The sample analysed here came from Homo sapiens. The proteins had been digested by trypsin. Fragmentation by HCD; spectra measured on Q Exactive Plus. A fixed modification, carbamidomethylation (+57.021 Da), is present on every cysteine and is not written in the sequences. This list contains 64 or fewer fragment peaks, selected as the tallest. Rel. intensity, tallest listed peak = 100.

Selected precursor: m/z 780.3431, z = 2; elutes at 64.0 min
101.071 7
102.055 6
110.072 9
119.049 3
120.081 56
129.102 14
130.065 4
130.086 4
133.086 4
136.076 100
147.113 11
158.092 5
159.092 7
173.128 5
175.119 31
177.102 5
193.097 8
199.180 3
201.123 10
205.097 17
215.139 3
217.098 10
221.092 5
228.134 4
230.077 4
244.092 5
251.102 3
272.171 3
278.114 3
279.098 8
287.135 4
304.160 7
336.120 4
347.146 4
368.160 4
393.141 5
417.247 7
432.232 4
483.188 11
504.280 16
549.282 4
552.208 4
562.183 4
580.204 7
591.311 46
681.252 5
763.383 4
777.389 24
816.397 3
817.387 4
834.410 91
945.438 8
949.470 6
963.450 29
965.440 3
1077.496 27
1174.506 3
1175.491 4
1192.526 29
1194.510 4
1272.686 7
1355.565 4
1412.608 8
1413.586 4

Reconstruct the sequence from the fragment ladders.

The precursor ion (m/z 780.3431, charge 2+) has a neutral mass of 1558.672 Da.

y series from the C-terminal end, starting value H2O + H+ (19.018):
y1 175.119: +156.101 = R
y2 304.160: +129.041 = E
y3 417.247: +113.087 = L/I
y4 504.280: +87.033 = S
y5 591.311: +87.031 = S
y6 777.389: +186.078 = W
y7 834.410: +57.021 = G
y8 963.450: +129.040 = E
y9 1077.496: +114.046 = N
y10 1192.526: +115.030 = D
y12 1412.608: +220.082 = tentatively G + Y, order unknown
Interval from the last y ion to the full peptide (MH+): 147.07 = F

b ions read from the N-terminal end; the starting point is a proton (1.007):
b2 205.097: +204.090 = tentatively F + G, order unknown
b3 368.160: +163.063 = Y
b4 483.188: +115.028 = D

Between the cleavages of b 205.097 and y 1412.608, by the precursor mass: 57.02 = G

The spectrum matches FGYDNEGWSSLER, whose calculated mass is 1558.669 Da. Telling L from I takes more than these masses.

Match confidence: 0.99
Peaks accounted for:
- 102.055: Imm-E
- 120.081: Imm-F
- 136.076: Imm-Y
- 158.092: y1-NH3
- 159.092: Imm-W
- 173.128: int. SL-CO
- 175.119: y1
- 177.102: a2
- 193.097: int. GY-CO
- 201.123: int. SL
- 205.097: b2
- 221.092: int. GY
- 230.077: int. DN
- 244.092: int. NE
- 251.102: int. YD-CO
- 279.098: int. YD
- 287.135: y2-NH3
- 304.160: y2
- 336.120: int. GYD
- 368.160: b3
- 393.141: int. YDN
- 417.247: y3
- 483.188: b4
- 504.280: y4
- 580.204: b5-NH3
- 591.311: y5
- 777.389: y6
- 816.397: y7-H2O
- 817.387: y7-NH3
- 834.410: y7
- 945.438: y8-H2O
- 963.450: y8
- 1077.496: y9
- 1174.506: y10-H2O
- 1175.491: y10-NH3
- 1192.526: y10
- 1412.608: y12